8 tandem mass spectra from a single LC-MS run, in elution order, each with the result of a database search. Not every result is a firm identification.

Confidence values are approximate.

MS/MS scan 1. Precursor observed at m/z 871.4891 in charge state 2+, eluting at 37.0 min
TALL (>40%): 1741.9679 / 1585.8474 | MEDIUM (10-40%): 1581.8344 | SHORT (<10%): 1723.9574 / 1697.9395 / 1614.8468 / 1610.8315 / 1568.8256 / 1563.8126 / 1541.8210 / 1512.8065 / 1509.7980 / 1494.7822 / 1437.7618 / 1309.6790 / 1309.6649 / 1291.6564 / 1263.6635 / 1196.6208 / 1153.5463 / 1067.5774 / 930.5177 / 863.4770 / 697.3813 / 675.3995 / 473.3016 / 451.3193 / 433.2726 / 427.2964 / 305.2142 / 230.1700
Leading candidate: [TMTpro]-QIEHTLNEK[TMTpro] + a sodium ion in place of a proton (+21.982 Da) (site open) (tentative)
Peak assignments:
mz,ion
451.32,y1
930.52,y5
1067.58,y6
1196.62,y7
433.27,b1
675.40,b3
1291.66,b8
1263.66,a8
1741.97,p
305.21,whole tag

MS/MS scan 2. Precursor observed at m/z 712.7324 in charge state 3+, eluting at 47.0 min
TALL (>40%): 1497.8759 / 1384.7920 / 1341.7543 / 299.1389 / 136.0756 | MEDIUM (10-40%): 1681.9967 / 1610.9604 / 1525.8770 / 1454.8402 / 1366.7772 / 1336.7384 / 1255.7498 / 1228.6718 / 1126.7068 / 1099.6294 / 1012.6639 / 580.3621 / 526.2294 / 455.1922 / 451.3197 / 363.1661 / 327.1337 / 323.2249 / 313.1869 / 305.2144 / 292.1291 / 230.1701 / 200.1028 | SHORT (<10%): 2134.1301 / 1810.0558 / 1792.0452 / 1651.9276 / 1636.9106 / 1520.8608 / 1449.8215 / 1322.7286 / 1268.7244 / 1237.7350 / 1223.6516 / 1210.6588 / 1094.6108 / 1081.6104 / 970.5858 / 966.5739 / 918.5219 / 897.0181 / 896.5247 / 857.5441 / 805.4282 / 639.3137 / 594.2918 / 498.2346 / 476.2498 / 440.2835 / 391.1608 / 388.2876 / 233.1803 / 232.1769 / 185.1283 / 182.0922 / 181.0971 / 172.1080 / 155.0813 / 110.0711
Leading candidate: YYQAILEENK[TMTpro]EK[TMTpro] (confident)
Calculated monoisotopic mass: 2135.1760 Da
Protein's organism: Rattus norvegicus
Peak assignments:
mz,ion
451.32,y1
580.36,y2
1012.66,y3
1126.71,y4
1255.75,y5
1384.79,y6
1497.88,y7
1610.96,y8
1682.00,y9
1810.06,y10
327.13,b2
455.19,b3
526.23,b4
639.31,b5
1237.74,y5-H2O
1366.78,y6-H2O
1792.05,y10-H2O
896.52,y10-H2O²⁺
897.02,y10-NH3²⁺
299.14,a2
498.23,a4
172.11,int QA-CO
185.13,int AI
200.10,int QA
292.13,int YQ
313.19,int QAI
363.17,int YQA
476.25,int YQAI
136.08,imm Y
305.21,whole tag

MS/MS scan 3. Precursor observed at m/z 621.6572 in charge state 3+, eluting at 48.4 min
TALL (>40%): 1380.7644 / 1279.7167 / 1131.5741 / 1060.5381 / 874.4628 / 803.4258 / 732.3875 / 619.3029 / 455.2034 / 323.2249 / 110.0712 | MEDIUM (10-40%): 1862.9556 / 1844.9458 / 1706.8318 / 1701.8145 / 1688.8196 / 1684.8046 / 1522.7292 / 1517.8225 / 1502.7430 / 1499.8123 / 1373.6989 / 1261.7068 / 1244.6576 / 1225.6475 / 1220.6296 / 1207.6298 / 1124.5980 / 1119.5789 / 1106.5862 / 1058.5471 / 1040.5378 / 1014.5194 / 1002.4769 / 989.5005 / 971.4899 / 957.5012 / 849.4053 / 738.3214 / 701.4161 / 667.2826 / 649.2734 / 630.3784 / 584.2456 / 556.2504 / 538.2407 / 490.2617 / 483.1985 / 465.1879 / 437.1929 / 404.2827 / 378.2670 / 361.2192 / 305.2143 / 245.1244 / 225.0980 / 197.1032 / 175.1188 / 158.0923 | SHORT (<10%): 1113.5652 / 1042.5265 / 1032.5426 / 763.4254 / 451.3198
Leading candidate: [TMTpro]-Q[Ammonia-loss]FSHTTAALEEVSR (leaning)
Peak assignments:
mz,ion
175.12,y1
361.22,y3
490.26,y4
619.30,y5
732.39,y6
803.43,y7
874.46,y8
989.50,b6
1060.54,b7
1131.57,b8
1244.66,b9
1373.70,b10
1502.74,b11
158.09,y1-NH3
245.12,y2-NH3
957.50,y9-H2O
1058.55,y10-H2O
971.49,b6-H2O
1042.53,b7-H2O
1113.57,b8-H2O
1032.54,a7
1862.96,p
197.10,int SH-CO
225.10,int SH
110.07,imm H
305.21,whole tag

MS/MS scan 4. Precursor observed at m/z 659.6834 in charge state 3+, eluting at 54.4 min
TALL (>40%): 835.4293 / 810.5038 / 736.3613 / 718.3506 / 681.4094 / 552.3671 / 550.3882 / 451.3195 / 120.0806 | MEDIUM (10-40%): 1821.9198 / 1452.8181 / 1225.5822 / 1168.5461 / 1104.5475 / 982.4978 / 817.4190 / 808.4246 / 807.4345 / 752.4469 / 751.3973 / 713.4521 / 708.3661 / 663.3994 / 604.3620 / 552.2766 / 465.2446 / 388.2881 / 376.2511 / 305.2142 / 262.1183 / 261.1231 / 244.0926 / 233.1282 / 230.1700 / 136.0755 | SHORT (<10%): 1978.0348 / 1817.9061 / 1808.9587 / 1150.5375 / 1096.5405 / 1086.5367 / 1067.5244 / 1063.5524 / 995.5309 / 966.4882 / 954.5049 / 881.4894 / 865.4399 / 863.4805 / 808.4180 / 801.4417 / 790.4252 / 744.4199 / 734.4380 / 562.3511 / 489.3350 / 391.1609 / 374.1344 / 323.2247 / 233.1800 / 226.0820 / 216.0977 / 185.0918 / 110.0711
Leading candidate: [TMTpro]-C[Carbamidomethyl]SPSVFNEAETK[TMTpro] (fairly confident)
Calculated monoisotopic mass: 1976.0170 Da
Protein's organism: Rattus norvegicus
Peak assignments:
mz,ion
451.32,y1
552.37,y2
681.41,y3
752.45,y4
881.49,y5
995.53,y6
465.24,b1
552.28,b2
736.36,b4
835.43,b5
982.50,b6
1096.54,b7
1225.58,b8
663.40,y3-H2O
734.44,y4-H2O
863.48,y5-H2O
718.35,b4-H2O
817.42,b5-H2O
708.37,a4
807.43,a5
954.50,a6
185.09,int SP
216.10,int NE-CO
226.08,int NE-H2O
244.09,int NE
262.12,int FN
391.16,int FNE
120.08,imm F
305.21,whole tag

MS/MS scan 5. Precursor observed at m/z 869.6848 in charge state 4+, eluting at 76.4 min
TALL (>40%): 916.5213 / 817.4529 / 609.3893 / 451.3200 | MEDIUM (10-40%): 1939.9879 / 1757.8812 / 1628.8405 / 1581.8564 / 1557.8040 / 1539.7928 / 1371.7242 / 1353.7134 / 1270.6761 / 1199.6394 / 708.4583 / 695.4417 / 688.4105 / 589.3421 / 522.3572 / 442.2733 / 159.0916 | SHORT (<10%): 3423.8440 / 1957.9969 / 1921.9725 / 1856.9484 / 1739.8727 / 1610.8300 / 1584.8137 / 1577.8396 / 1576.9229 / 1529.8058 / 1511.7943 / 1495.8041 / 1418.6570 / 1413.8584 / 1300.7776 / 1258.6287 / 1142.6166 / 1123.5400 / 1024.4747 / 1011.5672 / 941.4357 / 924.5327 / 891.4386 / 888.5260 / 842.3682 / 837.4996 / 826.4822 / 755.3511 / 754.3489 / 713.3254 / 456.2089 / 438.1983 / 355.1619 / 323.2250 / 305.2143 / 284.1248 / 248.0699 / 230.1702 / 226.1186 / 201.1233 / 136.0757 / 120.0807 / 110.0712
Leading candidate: [TMTpro]-HFVEVPEGATWAEVTVC[Carbamidomethyl]SC[Carbamidomethyl]SSEVSAK[TMTpro] at M+1 (confident)
Calculated monoisotopic mass: 3473.7092 Da
Protein's organism: Rattus norvegicus
Peak assignments:
mz,ion
451.32,y1
522.36,y2
609.39,y3
708.46,y4
837.50,y5
924.53,y6
1011.57,y7
1258.63,y9
1418.66,y10
442.27,b1
589.34,b2
688.41,b3
817.45,b4
916.52,b5
1142.62,b7
1199.64,b8
1270.68,b9
1371.72,b10
1557.80,b11
1628.84,b12
1757.88,b13
1856.95,b14
1958.00,b15
1353.71,b10-H2O
1539.79,b11-H2O
1610.83,b12-H2O
1739.87,b13-H2O
1939.99,b15-H2O
888.53,a5
1529.81,a11
201.12,int VT
248.07,int C[Carbamidomethyl]S
284.12,int PEG
355.16,int PEGA
456.21,int PEGAT
110.07,imm H
120.08,imm F
159.09,imm W
305.21,whole tag

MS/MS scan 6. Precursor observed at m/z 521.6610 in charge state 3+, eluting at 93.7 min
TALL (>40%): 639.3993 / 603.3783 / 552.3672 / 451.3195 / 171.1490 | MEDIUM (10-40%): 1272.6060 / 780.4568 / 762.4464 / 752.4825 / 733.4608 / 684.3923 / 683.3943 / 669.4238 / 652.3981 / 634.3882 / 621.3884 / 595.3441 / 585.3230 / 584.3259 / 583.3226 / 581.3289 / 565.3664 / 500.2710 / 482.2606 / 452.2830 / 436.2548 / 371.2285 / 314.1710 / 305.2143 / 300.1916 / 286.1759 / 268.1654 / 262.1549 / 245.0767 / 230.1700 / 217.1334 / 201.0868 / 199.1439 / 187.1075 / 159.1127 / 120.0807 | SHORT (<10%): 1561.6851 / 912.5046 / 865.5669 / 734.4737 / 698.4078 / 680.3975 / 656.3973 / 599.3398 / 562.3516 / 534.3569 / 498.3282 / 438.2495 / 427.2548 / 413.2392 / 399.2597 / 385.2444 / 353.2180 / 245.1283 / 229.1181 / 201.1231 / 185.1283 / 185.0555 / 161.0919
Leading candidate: VVSVIAELLSTK[TMTpro] (confident)
Calculated monoisotopic mass: 1561.9615 Da
Protein's organism: Rattus norvegicus
Peak assignments:
mz,ion
451.32,y1
552.37,y2
639.40,y3
752.48,y4
865.57,y5
199.14,b2
286.18,b3
385.24,b4
498.33,b5
698.41,b7
534.36,y2-H2O
621.39,y3-H2O
734.47,y4-H2O
268.17,b3-H2O
680.40,b7-H2O
171.15,a2
300.19,int SVI
314.17,int IAE
371.23,int SVIA
399.26,int VSVI
413.24,int VIAE
427.25,int IAEL
305.21,whole tag

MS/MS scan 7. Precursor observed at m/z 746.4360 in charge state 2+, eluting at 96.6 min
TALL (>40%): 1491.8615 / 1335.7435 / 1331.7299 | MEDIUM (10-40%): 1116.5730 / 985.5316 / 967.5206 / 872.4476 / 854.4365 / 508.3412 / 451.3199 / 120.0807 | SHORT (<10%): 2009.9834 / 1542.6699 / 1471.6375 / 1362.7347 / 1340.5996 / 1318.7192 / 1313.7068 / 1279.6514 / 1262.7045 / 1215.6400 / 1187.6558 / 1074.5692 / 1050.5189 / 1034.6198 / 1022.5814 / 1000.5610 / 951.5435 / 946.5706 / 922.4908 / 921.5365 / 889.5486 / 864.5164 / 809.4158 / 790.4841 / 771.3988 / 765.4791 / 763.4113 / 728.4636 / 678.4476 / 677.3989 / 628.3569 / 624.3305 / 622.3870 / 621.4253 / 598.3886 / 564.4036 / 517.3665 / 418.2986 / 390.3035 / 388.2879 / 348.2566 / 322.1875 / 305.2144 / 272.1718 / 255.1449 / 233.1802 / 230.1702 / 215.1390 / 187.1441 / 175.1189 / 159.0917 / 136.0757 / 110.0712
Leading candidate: [TMTpro]-IGFLEGIWPR (fairly confident)
Calculated monoisotopic mass: 1490.8570 Da
Protein's organism: Rattus norvegicus
Peak assignments:
mz,ion
175.12,y1
272.17,y2
628.36,y5
1074.57,y9
418.30,b1
622.39,b3
864.52,b5
921.54,b6
1034.62,b7
255.14,y2-NH3
390.30,a1
1491.86,p
120.08,imm F
159.09,imm W
305.21,whole tag

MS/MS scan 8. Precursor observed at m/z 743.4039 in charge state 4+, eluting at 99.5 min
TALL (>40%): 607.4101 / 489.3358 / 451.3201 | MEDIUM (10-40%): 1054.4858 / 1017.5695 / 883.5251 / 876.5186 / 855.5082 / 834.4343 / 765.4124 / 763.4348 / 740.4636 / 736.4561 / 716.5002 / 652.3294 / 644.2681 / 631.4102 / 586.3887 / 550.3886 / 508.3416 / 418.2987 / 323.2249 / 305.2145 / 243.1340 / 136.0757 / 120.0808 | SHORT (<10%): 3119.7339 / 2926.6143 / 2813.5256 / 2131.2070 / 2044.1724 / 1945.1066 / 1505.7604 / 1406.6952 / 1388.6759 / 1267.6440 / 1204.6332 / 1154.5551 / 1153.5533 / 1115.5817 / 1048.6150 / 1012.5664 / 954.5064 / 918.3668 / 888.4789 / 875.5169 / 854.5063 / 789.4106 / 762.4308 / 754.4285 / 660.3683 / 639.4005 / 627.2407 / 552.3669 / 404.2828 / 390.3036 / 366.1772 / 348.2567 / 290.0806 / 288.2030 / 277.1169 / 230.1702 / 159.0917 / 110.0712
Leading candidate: [TMTpro]-IAPPGNYDASDVVLELEFEGVK[TMTpro] (confident)
Calculated monoisotopic mass: 2969.5883 Da
Protein's organism: Rattus norvegicus
Peak assignments:
mz,ion
451.32,y1
550.39,y2
607.41,y3
736.46,y4
883.53,y5
1012.57,y6
418.30,b1
489.34,b2
586.39,b3
740.46,b5
854.51,b6
1017.57,b7
1388.68,b11-NH3
390.30,a1
243.13,int LE
277.12,int EF
366.18,int PPGN
644.27,int PPGNYD
120.08,imm F
136.08,imm Y
305.21,whole tag

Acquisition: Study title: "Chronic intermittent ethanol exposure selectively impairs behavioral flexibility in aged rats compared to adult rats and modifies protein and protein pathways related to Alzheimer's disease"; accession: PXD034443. Organism(s): Rattus norvegicus. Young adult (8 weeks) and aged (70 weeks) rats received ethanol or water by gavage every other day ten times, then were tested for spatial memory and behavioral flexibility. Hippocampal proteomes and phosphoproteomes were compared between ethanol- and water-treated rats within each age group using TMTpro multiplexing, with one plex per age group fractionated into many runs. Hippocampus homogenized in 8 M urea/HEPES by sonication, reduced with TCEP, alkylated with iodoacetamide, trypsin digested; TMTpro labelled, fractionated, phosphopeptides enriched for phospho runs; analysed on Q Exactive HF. Recorded for this sample: material: hippocampus; time: young adult (8 weeks old at start); tmt mix: ethanol gavage and water gavage rats; fraction: 22. Proteolysis: trypsin. MS used: Q Exactive HF.